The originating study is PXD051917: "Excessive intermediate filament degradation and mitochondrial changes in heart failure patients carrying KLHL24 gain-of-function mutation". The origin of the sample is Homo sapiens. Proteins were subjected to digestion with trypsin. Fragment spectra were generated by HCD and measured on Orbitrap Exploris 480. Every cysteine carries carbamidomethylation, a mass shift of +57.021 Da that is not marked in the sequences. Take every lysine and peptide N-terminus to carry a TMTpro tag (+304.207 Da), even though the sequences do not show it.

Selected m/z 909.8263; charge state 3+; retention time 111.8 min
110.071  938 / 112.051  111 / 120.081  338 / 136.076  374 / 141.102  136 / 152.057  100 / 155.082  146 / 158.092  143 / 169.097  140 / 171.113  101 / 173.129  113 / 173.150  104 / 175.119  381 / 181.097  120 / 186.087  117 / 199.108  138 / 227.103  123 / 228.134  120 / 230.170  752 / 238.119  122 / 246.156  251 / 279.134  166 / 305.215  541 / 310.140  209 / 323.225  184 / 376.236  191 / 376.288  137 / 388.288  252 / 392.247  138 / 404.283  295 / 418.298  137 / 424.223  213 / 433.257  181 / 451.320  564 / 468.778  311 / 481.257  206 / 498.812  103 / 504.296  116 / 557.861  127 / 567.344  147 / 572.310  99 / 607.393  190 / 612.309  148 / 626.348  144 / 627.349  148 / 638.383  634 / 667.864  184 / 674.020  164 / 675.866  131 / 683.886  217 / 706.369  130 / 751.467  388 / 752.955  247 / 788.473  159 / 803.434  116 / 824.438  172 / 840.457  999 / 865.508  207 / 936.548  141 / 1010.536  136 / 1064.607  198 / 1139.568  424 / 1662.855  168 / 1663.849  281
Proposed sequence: VYAINAAGVGPASLPSDPATARDPI
Certainty: probable
Calculated mass: 2726.4564 Da; Precursor error: +0.3 ppm; Taxon: Homo sapiens; Observed mass: 2726.457 Da; Peptide ends: one end was not made by the enzyme
Assigned peaks:
840.457,y8
1139.568,y11
404.283,b1
567.344,b2
638.383,b3
751.467,b4
865.508,b5
936.548,b6
1064.607,b8
376.288,a1
228.134,internal AGV
612.309,internal PATARD
136.076,immonium Y
305.215,cleaved tag